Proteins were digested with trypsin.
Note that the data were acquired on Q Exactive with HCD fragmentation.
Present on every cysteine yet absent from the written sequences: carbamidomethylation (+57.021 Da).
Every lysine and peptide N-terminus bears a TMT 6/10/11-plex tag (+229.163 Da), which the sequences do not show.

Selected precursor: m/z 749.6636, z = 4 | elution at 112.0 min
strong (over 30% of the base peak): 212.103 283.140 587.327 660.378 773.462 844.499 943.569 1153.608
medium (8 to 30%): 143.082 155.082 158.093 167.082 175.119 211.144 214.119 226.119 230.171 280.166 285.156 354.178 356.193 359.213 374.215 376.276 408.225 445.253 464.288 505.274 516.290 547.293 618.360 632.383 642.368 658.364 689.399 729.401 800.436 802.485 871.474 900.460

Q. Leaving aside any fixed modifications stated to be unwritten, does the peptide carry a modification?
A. Yes, the following: phosphorylation on S12.

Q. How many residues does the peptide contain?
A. Number of residues: 30.

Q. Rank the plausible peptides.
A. ETSLLAVPGALS[Phospho]PLAIPNAAAAAAAAAAGR
Confidence in the match: 99%

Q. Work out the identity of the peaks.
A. AA internal (143.082), PG internal (155.082), y1-17 (158.093), y1 (175.119), PL internal (211.144), PN internal (212.103), AAA internal (214.119), PGA internal (226.119), cleaved tag (230.171), PNA internal (283.140), AAAA internal (285.156), PNAA internal (354.178), b1 (359.213), y4 (374.215), y5 (445.253), y6 (516.290), b3 (547.293), y7 (587.327), a4 (632.383), b4-18 (642.368), y8 (658.364), b4 (660.378), y9 (729.401), b5 (773.462), y10 (800.436), b6 (844.499), y11 (871.474), b7 (943.569), y14 (1153.608)

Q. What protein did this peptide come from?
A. Polypyrimidine tract-binding protein 2 (Ptbp2, Q91Z31), residues 297 to 326.

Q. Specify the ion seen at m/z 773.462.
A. The ion b5 gives the peak at m/z 773.462; it corresponds to the first 5 residues (ETSLL), charge 1+.

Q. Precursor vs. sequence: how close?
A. Calculated m/z 749.6599 implies an error of +4.9 ppm.

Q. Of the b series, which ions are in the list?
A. b1, b3, b4, b5, b6 and b7.